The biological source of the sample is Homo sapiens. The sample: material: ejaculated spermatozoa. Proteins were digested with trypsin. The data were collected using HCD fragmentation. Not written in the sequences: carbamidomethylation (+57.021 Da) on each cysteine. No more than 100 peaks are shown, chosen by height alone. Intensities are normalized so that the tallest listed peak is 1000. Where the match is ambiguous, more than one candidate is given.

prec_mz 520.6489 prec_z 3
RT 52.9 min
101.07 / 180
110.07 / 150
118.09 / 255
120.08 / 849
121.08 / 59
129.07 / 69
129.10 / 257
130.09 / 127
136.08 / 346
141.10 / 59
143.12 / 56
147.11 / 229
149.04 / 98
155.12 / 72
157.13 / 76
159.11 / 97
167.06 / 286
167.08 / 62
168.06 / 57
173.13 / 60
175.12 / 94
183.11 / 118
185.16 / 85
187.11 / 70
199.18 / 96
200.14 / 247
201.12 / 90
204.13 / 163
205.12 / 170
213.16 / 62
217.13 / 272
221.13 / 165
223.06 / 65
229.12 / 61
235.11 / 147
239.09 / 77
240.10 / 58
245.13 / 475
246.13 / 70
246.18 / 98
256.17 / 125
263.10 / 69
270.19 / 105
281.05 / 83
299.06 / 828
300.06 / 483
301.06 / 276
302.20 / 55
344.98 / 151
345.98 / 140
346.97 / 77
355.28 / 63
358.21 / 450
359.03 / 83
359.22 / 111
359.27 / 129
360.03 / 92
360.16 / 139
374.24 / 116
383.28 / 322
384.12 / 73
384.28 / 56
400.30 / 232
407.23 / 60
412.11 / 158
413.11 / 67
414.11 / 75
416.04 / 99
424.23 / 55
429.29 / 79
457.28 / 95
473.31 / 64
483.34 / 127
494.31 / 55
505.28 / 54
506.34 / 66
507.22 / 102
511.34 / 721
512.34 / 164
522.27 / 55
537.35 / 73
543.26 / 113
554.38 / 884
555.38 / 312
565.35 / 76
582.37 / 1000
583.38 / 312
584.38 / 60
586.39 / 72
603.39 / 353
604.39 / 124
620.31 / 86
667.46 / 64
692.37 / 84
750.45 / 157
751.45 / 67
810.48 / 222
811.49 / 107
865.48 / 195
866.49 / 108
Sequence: RILQAIDFPFLVK
Certainty: 0.99
Next best: none found
Modified residues: none
Elemental formula: C76H122N18O17
Theoretical neutral mass: 1558.9235 Da
Precursor mass error: +0.9 ppm
Matched intensity: 51%
Source protein: cAMP-dependent protein kinase catalytic subunit gamma (PRKACG, P22612)
Peak identities:
- Q immonium, 101.07
- F immonium, 120.08
- F immonium iso1, 121.08
- y1-H2O, 129.10
- y1-NH3, 130.09
- y1, 147.11
- y2, 246.18
- b4(2+), 256.17
- b2, 270.19
- y5(2+), 302.20
- a3, 355.28
- int(PFL), 358.21
- int(PFL) iso1, 359.22
- y3, 359.27
- int(DFP), 360.16
- b3, 383.28
- b3 iso1, 384.28
- int(PFLV), 457.28
- a4, 483.34
- b4-NH3, 494.31
- int(FPFL), 505.28
- y4, 506.34
- int(DFPF), 507.22
- b4, 511.34
- b4 iso1, 512.34
- a5, 554.38
- a5 iso1, 555.38
- b5-NH3, 565.35
- b5, 582.37
- b5 iso1, 583.38
- b5 iso2, 584.38
- y5, 603.39
- y5 iso1, 604.39
- y6, 750.45
- y6 iso1, 751.45
- b7, 810.48
- b7 iso1, 811.49
- y7, 865.48
- y7 iso1, 866.49